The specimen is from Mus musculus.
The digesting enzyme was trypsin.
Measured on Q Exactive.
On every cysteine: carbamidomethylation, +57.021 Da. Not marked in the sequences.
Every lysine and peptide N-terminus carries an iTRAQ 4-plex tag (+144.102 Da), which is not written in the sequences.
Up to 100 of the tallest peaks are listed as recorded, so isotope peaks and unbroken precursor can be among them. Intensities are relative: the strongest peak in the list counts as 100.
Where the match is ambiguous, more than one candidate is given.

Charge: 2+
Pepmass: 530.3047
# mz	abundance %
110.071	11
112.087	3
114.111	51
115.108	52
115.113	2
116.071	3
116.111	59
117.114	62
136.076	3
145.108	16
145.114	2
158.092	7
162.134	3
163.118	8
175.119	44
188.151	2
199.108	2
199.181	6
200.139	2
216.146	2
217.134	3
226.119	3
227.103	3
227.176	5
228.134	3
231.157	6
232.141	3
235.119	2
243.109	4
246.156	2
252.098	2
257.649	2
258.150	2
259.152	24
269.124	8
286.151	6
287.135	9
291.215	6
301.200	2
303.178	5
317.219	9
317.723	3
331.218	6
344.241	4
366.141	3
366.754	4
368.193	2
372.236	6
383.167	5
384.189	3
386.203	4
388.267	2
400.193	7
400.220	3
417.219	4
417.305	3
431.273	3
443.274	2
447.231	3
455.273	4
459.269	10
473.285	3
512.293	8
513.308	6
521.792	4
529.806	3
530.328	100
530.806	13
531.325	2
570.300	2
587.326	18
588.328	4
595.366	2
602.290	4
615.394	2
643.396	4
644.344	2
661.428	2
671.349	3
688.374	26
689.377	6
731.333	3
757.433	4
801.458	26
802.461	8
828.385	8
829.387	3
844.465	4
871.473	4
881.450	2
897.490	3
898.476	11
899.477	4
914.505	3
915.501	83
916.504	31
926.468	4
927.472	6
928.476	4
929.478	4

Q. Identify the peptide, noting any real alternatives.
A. {"NLTGLNQR": "98%"}

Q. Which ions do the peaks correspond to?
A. Imm-R-NH3 at 112.087, reporter at 114.111, reporter at 115.108, reporter at 115.113, reporter at 116.111, reporter at 117.114, whole tag at 145.108, y1-NH3 at 158.092, y1 at 175.119, a1 at 231.157, b1 at 259.152, y2-NH3 at 286.151, y2 at 303.178, a2 at 344.241, b2 at 372.236, int. TGLN at 386.203, y3-NH3 at 400.193, y3 at 417.219, b3-H2O at 455.273, b3 at 473.285, b4-H2O at 512.293, prec-NH3++ at 521.792, y5-NH3 at 570.300, y5 at 587.326, y5 13C at 588.328, a5 at 615.394, b5 at 643.396, y6-NH3 at 671.349, y6 at 688.374, y6 13C at 689.377, b6 at 757.433, y7 at 801.458, y7 13C at 802.461

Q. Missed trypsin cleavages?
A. None present.

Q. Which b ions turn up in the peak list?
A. b1, b2, b3, b5 and b6.